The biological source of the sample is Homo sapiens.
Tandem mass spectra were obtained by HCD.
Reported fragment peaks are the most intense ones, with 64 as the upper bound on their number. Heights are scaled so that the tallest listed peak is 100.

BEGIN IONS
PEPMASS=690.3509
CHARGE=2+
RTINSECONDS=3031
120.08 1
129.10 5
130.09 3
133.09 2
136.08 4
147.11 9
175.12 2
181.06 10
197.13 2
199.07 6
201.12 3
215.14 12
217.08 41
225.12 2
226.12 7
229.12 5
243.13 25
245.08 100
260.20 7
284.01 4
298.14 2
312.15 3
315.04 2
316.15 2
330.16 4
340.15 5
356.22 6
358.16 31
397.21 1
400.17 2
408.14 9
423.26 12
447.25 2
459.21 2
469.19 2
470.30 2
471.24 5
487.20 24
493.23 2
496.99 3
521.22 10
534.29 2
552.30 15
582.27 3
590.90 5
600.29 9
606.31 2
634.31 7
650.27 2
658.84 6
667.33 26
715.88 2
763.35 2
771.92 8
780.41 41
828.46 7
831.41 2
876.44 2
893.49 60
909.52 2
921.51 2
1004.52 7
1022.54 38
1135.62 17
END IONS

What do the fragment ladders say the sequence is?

The 2+ precursor at m/z 690.3509 corresponds to a neutral mass of 1378.687 Da.

Reading from the C-terminal end, the y series starts at water plus a proton (19.018):
y1 147.11: +128.09 = K
y2 260.20: +113.09 = L/I
y3 423.26: +163.06 = Y
y4 552.30: +129.04 = E
y5 667.33: +115.03 = D
y6 780.41: +113.08 = L/I
y7 893.49: +113.08 = L/I
y8 1022.54: +129.05 = E
y9 1135.62: +113.08 = L/I
Subtracting the last y ion from MH+: 244.07 = a gap (could be D + E, or M(+15.99) + P, in either order)

b series, read from the N-terminus, starting from a proton (1.007):
b2 245.08: +244.07 = a gap (could be D + E, or M(+15.99) + P, in either order)
b3 358.16: +113.08 = L/I
b4 487.20: +129.04 = E
b5 600.29: +113.09 = L/I

Putting the steps together: [244.07 Da]LELLDEYLK. This is not a full sequence. Read L as L or I.

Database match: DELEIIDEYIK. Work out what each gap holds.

DE weighs 244.070, for the gap of 244.07.
Peptide mass: 1378.687 Da (calculated).

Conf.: firm
Identified fragments: 129.10 is y1-H2O; 130.09 is y1-NH3; 136.08 is immonium Y; 147.11 is y1; 201.12 is int. ID-CO; 215.14 is int. EL-CO; 217.08 is a2; 225.12 is int. EL-H2O; 229.12 is int. ID; 243.13 is int. EL; 245.08 is b2; 260.20 is y2; 330.16 is a3; 340.15 is b3-H2O; 356.22 is int. LEI; 358.16 is b3; 408.14 is int. DEY; 423.26 is y3; 447.25 is y7++; 459.21 is a4; 469.19 is b4-H2O; 471.24 is int. EIID; 487.20 is b4; 521.22 is int. IDEY; 534.29 is y4-H2O; 552.30 is y4; 582.27 is b5-H2O; 600.29 is b5; 667.33 is y5; 780.41 is y6; 893.49 is y7; 1004.52 is y8-H2O; 1022.54 is y8; 1135.62 is y9